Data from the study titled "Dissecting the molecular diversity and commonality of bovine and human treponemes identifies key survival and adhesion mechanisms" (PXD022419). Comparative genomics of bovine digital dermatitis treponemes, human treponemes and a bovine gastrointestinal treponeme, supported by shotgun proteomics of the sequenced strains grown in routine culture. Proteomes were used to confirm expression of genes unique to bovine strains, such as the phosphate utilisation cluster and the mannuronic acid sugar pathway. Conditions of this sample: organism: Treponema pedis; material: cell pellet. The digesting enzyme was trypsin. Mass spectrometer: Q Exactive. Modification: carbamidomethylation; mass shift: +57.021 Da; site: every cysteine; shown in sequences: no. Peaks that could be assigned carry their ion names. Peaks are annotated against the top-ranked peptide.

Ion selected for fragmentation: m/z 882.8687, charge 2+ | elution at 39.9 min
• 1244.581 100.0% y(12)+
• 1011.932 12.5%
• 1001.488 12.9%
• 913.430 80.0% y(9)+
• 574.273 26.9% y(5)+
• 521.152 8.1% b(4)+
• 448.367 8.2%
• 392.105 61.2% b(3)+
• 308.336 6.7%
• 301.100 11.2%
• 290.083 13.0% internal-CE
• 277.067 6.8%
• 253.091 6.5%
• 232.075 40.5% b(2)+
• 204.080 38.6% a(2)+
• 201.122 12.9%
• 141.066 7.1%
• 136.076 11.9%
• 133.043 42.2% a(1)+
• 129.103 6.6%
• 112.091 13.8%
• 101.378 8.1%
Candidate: CACEPFSPGANPMNGR
Estimated probability: 0.90
Modifications: only the fixed ones | Molecular formula: C71H109N23O24S3 | Calculated monoisotopic mass: 1763.7178 Da | Intensity explained: 77% | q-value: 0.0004 | Measured neutral mass: 1763.723 Da